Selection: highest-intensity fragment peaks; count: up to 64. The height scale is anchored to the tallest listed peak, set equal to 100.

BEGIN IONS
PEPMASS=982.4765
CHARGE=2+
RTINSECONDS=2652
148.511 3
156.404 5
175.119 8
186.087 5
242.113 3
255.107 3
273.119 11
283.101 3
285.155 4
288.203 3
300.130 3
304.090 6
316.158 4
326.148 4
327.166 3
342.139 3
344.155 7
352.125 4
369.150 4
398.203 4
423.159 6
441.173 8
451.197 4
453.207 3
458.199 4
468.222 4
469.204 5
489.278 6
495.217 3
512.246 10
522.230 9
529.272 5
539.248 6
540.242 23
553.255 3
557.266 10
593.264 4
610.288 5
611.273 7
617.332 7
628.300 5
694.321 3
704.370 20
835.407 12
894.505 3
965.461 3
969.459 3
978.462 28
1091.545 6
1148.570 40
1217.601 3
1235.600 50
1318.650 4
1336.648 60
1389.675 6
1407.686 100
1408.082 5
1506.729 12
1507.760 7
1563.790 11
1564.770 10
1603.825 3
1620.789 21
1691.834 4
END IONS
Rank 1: ASNAGGVATSGLE(+14.02)MSQNSLR
Estimated probability: 90%
Competing matches: -
Mods: methylation on E13
Share of listed intensity explained: 79%
Neutral mass: 1962.938 Da
Residues whose order the peaks leave open: A1-N3, N17-S18
Annotation: 175.12 is y1, 288.20 is y2, 489.28 is y4, 617.33 is y5, 704.37 is y6, 835.41 is y7, 978.46 is y8, 1091.55 is y9, 1148.57 is y10, 1235.60 is y11, 1336.65 is y12, 1407.69 is y13, 1563.79 is y15, 1620.79 is y16, 1691.83 is y17, 273.12 is b3, 344.16 is b4, 458.20 is b6, 557.27 is b7, 628.30 is b8, 1217.60 is y11-H2O, 1318.65 is y12-H2O, 1389.68 is y13-H2O, 255.11 is b3-H2O, 326.15 is b4-H2O, 441.17 is b6-NH3, 539.25 is b7-H2O, 540.24 is b7-NH3, 610.29 is b8-H2O, 611.27 is b8-NH3, 969.46 is b12-NH3, 316.16 is a4, 529.27 is a7, 186.09 is internal NA, 285.16 is internal AGGV, 300.13 is internal NAGG

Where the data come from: The sample is from Maribacter sp. MAR_2009_72. The protease here was trypsin. These are HCD spectra acquired on Q Exactive HF.